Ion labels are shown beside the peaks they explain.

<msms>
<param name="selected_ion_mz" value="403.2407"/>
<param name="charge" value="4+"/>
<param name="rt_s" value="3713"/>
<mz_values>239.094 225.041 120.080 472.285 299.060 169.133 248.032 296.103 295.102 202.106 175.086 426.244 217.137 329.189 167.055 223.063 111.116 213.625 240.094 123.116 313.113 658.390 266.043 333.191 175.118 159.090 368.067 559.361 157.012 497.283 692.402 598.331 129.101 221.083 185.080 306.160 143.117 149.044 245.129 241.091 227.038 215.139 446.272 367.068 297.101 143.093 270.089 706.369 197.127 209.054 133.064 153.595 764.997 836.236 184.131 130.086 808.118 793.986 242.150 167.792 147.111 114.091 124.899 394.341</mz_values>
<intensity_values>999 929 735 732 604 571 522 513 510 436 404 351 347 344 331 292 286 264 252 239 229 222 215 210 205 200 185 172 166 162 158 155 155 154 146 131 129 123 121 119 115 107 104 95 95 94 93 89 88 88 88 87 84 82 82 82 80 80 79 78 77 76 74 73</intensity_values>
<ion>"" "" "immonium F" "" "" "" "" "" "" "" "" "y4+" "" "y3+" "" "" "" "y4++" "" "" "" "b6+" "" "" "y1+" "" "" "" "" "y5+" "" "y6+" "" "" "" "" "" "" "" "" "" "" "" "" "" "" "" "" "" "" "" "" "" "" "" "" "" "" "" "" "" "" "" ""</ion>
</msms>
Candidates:
#1 KPVVSFIAGITAPPGR (high)
PTMs: none
Theoretical neutral mass: 1608.9352 Da
Matched intensity: 16%
Bond coverage: 6 of 15
Protein: Succinate--CoA ligase [ADP-forming] subunit alpha (sucD, A0A0K2G850)
Location: 228-243
Measured neutral mass: 1608.934 Da
Order taken from the database: K1-F6, I7-I10, P14-G15

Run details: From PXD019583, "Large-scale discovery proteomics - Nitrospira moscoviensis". Organism: Nitrospira moscoviensis. Experimental condition: run type: fraction series; strain: M-1; genome: NZ_CP011801.1; material: cells; medium: NOB mineral salts medium with nitrite; setting: membrane bioreactor, steady state; extract: soluble protein fraction, high pH reversed-phase fractionated; fraction: high pH fraction 8. Digestion protease: trypsin. Instrument = Q Exactive.